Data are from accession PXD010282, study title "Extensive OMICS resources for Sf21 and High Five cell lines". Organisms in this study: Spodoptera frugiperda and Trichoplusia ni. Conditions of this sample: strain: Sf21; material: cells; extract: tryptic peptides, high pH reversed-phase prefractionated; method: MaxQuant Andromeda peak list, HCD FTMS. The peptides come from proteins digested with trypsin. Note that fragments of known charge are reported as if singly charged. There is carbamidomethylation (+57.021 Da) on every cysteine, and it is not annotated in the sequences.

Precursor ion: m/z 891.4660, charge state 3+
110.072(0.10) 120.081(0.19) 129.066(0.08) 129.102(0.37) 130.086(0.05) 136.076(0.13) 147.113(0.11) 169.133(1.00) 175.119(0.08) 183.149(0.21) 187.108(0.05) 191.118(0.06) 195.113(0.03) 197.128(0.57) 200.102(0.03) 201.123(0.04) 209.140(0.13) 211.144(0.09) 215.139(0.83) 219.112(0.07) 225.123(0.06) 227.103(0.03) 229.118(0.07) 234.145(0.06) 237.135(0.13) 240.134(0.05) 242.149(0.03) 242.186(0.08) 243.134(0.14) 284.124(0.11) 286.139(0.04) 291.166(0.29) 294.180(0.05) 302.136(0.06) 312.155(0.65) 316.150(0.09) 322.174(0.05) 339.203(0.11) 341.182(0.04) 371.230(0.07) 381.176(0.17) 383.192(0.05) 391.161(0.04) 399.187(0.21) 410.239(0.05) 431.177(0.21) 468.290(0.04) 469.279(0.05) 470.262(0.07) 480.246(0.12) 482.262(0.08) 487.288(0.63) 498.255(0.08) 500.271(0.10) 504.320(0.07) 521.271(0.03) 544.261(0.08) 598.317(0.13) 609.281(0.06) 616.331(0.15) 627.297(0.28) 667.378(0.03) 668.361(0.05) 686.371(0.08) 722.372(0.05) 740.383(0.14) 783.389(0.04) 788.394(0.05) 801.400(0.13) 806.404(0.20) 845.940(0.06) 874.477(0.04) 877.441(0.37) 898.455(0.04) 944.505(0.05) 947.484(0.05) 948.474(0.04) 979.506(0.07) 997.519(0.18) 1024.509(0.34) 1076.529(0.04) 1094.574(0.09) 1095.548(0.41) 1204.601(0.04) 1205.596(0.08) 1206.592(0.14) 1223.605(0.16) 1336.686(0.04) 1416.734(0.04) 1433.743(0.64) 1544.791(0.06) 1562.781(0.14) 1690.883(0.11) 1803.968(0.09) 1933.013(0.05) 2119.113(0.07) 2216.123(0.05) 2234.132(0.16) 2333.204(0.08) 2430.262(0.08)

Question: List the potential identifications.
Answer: EIPVDSVEIKEPIQAFAW[Trp->Kynurenin]EPVGSK (prob. 90%)

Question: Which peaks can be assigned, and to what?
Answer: 147.113: y1, 234.145: y2, 291.166: y3, 487.288: y5, 616.331: y6, 806.404: y7, 877.441: y8, 1024.509: y9, 1095.548: y10, 1223.605: y11, 1433.743: y13, 1562.781: y14, 1690.883: y15, 845.940: y15(2+), 1803.968: y16, 1933.013: y17, 2119.113: y19, 2234.132: y20, 2333.204: y21, 2430.262: y22, 243.134: b2, 740.383: b7, 129.102: y1-H2O, 130.086: y1-NH3, 187.108: y4-NH3(2+), 469.279: y5-H2O, 470.262: y5-NH3, 598.317: y6-H2O, 788.394: y7-H2O, 1205.596: y11-H2O, 2216.123: y20-H2O, 225.123: b2-H2O, 322.174: b3-H2O, 722.372: b7-H2O, 215.139: a2, 1336.686: precursor(2+), 169.133: internal-PV-CO, 183.149: internal-IP-CO, 191.118: internal-AF-CO, 197.128: internal-PV, 200.102: internal-QA, 201.123: internal-VE-CO, 211.144: internal-IP, 219.112: internal-AF, 227.103: internal-EP, 229.118: internal-VE, 242.149: internal-IQ, 242.186: internal-IK, 284.124: internal-VDS-H2O, 302.136: internal-VDS, 312.155: internal-PVD, 316.150: internal-SVE, 339.203: internal-PIQ, 341.182: internal-PVGS, 371.230: internal-EIK, 383.192: internal-EPVG, 391.161: internal-AW[Trp->Kynurenin]E, 399.187: internal-PVDS, 410.239: internal-PIQA, 431.177: internal-DSVE, 498.255: internal-PVDSV, 500.271: internal-EIKE, 627.297: internal-PVDSVE, 120.081: immonium F

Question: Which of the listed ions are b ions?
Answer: b2 and b7.

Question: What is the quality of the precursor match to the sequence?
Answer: The theoretical m/z is 891.4654, which gives an error of +0.6 ppm.

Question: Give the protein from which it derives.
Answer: Eukaryotic translation initiation factor 3 subunit B (LOC118264488, A0A2H1VIP1, Spodoptera frugiperda), residues 438 to 461.